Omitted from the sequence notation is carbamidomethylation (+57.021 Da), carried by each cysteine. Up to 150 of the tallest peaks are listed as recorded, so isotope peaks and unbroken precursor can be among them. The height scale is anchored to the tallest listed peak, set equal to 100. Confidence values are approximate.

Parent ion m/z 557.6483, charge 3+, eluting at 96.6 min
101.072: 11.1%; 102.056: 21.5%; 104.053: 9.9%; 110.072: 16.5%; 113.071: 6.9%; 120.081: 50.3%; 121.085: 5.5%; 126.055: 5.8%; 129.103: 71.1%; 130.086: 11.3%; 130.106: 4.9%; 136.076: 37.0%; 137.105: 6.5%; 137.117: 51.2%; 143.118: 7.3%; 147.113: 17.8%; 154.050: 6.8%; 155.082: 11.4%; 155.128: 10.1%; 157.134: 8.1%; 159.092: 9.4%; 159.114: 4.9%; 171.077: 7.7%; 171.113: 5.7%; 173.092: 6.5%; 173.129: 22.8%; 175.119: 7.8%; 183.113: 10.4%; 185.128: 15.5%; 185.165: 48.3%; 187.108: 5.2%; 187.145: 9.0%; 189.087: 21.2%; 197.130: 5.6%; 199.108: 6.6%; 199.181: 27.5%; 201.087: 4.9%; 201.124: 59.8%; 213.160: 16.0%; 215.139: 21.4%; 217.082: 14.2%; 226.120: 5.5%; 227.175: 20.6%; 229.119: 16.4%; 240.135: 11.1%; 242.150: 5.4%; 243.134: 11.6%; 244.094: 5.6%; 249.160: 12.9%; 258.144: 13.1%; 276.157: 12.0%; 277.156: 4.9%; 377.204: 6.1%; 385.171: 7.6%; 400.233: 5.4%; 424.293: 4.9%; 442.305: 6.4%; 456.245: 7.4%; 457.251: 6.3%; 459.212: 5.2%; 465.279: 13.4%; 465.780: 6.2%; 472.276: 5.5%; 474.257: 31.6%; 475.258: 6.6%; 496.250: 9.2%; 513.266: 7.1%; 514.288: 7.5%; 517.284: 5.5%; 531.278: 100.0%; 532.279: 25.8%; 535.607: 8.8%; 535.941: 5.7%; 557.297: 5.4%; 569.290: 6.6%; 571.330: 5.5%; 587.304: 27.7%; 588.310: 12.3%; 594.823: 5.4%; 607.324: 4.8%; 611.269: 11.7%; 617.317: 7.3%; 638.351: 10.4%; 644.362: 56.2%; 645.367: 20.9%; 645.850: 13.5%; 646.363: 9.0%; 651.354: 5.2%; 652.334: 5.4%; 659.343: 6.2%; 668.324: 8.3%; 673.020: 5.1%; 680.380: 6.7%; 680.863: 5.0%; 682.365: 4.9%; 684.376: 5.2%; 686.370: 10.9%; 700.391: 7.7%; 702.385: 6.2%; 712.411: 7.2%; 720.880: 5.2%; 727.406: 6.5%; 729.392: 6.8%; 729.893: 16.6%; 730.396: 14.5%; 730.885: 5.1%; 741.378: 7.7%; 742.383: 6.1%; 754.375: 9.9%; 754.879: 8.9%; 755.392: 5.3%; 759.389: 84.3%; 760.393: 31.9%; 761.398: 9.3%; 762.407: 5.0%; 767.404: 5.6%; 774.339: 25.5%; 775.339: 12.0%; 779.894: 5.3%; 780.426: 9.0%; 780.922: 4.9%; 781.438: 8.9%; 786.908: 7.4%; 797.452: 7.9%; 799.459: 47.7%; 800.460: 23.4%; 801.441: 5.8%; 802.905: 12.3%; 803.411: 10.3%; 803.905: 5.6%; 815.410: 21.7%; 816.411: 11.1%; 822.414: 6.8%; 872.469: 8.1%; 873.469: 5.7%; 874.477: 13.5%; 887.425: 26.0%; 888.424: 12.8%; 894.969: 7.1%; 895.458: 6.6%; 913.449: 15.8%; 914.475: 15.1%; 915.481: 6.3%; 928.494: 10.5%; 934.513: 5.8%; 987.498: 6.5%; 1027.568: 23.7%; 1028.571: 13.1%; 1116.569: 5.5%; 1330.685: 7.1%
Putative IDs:
1. IVKTLEDIDLGPTEK (0.99)
Chemical formula: C74H127N17O26
Monoisotopic mass: 1669.9138 Da
Precursor error: +5.5 ppm
Intensity explained: 42%
Bond coverage: 12 of 14
From protein: Citramalyl-CoA lyase, mitochondrial (CLYBL, Q8N0X4)
Taxon: Homo sapiens
Measured neutral mass: 1669.923 Da
Residues whose order the peaks leave open: I1-V2, L5-E6
Peaks accounted for: 147.113: y1+, 276.157: y2+, 377.204: y3+, 474.257: y4+, 531.278: y5+, 644.362: y6+, 759.389: y7+, 872.469: y8+, 987.498: y9+, 1330.685: y12+, 729.893: y13++, 213.160: b2+, 442.305: b4+, 799.459: b7+, 400.233: b7++, 1027.568: b9+, 514.288: b9++, 129.103: y1-H2O+, 130.086: y1-NH3+, 258.144: y2-H2O+, 456.245: y4-H2O+, 229.119: y4-NH3++, 513.266: y5-H2O+, 741.378: y7-H2O+, 720.880: y13-H2O++, 424.293: b4-H2O+, 185.165: a2+, 385.171: internal GPTE, 459.212: internal TLED, 472.276: internal KTLE, 102.056: Imm-E, 130.106: y1-H2O+ iso1, 475.258: y4+ iso1, 532.279: y5+ iso1, 645.367: y6+ iso1, 730.396: y13++ iso1, 742.383: y7-H2O+ iso1, 760.393: y7+ iso1, 761.398: y7+ iso2, 762.407: y7+ iso3, 800.460: b7+ iso1, 873.469: y8+ iso1, 1028.571: b9+ iso1

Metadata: organism=Homo sapiens. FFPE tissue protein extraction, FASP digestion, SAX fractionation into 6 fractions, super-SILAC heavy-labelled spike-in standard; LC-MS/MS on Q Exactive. Sample details: material: prostate tissue, FFPE radical prostatectomy; extract: whole cell protein extract, FASP digest; method: super-SILAC spike-in, SAX fractionation, Q Exactive. The protease used was trypsin. The peptide ions were fragmented by HCD.